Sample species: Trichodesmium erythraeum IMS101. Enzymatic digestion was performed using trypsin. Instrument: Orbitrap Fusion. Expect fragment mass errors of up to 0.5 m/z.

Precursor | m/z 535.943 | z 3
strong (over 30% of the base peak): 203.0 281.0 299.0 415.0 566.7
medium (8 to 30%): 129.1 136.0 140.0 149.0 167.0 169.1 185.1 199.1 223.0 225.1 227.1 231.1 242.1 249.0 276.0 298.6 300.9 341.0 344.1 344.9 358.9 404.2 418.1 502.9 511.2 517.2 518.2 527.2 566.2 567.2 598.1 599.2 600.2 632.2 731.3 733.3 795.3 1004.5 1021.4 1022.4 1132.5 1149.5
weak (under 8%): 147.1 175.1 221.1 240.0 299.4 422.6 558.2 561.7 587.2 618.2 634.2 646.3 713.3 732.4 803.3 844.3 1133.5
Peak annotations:
- y1, 147.1
- y2, 276.0
- y3, 404.2
- y4, 517.2
- y5, 646.3
- y6, 733.3
- y8, 1021.4
- y8^2, 511.2
- y9, 1149.5
- y10^2, 632.2
- b2, 231.1
- b3, 344.1
- y7-17, 844.3
- a2, 203.0
- y9-17^2 or y9-18^2, 566.7
- y8 M+1, 1022.4
Best candidate: TELIQC(cam)QSELKEK (0.99)
Formula: C67H116N18O25S
Intensity explained: 23%
Bonds covered: 10 of 12
Protein: Chromosome segregation ATPase-like protein (Tery_1497, Q115P0)
Protein positions: 484-496
Precursor neutral mass: 1604.807 Da
Order taken from the database: T1-E2, C6-Q7